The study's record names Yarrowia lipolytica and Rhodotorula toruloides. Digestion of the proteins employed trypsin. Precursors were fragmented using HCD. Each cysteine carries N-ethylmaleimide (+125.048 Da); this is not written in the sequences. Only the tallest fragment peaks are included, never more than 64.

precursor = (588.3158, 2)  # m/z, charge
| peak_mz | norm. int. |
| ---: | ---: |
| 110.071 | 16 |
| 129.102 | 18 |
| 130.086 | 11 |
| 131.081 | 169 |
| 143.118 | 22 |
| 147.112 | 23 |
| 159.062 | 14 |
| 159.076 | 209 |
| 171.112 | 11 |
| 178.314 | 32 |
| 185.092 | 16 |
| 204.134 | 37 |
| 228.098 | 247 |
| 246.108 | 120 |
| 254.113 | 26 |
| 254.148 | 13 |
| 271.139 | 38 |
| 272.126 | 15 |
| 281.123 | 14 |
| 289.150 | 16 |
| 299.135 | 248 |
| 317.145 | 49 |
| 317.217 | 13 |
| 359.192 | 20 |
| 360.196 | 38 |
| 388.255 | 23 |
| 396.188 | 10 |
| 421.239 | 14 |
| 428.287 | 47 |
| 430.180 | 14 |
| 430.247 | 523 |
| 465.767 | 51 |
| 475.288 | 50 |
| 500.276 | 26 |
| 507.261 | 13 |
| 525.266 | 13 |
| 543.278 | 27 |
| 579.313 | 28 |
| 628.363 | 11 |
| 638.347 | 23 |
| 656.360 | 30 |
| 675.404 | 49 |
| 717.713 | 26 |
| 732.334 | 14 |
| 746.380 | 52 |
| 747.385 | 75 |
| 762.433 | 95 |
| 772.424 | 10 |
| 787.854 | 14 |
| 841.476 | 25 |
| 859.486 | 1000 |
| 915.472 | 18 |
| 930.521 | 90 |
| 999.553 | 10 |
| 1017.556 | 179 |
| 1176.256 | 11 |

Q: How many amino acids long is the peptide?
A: Peptide length = 13 residues.

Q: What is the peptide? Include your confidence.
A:
#1 SASAPSSLSALGK, 99%

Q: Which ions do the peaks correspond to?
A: [(147.112, "y1"), (204.134, "y2"), (317.217, "y3"), (388.255, "y4"), (475.288, "y5"), (675.404, "y7"), (762.433, "y8"), (859.486, "y9"), (430.247, "y9²⁺"), (930.521, "y10"), (465.767, "y10²⁺"), (1017.556, "y11"), (159.076, "b2"), (246.108, "b3"), (317.145, "b4"), (129.102, "y1-H2O"), (130.086, "y1-NH3"), (841.476, "y9-H2O"), (421.239, "y9-H2O²⁺"), (999.553, "y11-H2O"), (500.276, "y11-H2O²⁺"), (228.098, "b3-H2O"), (299.135, "b4-H2O"), (396.188, "b5-H2O"), (131.081, "a2"), (289.150, "a4"), (579.313, "p-H2O²⁺"), (143.118, "int. LG-CO"), (171.112, "int. LG"), (185.092, "int. PS"), (254.113, "int. PSS-H2O"), (272.126, "int. PSS"), (359.192, "int. SLSA"), (543.278, "int. PSSLSA")]

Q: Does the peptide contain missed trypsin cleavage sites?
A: Missed cleavages: none.